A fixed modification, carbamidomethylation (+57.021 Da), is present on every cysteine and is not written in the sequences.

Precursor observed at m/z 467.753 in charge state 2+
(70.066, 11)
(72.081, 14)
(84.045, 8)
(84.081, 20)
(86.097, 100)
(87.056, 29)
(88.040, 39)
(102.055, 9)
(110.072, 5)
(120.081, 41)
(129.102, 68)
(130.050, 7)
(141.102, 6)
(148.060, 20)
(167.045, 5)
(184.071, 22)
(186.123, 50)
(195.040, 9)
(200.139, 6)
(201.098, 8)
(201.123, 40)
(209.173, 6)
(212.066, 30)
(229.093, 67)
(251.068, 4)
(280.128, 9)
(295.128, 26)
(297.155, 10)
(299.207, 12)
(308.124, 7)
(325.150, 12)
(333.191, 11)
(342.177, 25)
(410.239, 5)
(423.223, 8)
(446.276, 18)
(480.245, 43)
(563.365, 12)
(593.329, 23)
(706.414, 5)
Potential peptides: {"NNLLGKFE": 0.99}
Modifications: none
Calculated monoisotopic mass: 933.4920 Da
Share of listed intensity explained: 67%
Cleavages seen: 6 of 7
Source protein: Heat shock cognate 71 kDa protein (HSPA8, P11142)
Neutral mass: 933.491 Da
Stretches of unproven order: none
Peak labels:
148.06,y1
295.13,y2
423.22,y3
480.25,y4
593.33,y5
706.41,y6
229.09,b2
342.18,b3
130.05,y1-H2O
212.07,b2-NH3
325.15,b3-NH3
87.06,a1
201.10,a2
186.12,GK internal
299.21,LGK internal
333.19,GKF internal
446.28,LGKF internal
84.05,E-H2O immonium
84.08,K-NH3 immonium
86.10,L/I immonium
102.06,E immonium
120.08,F immonium

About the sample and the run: Sample: Homo sapiens. Affinity- and ion-exchange-purified Sgk3 was reduced, alkylated with iodoacetamide, digested with GluC in urea/ammonium bicarbonate, and desalted on C18 stagetips. Nano-LC on a C18 column with a 60 min gradient, then data-dependent HCD on a Q Exactive HF or HF-X. Sample conditions: strain: HEK 293T cells (expression host); material: purified recombinant Sgk3 protein; extract: GluC digest. Peptides were produced with Glu-C as the protease. Where isotope peaks gave a fragment's charge, it was converted to its singly charged m/z.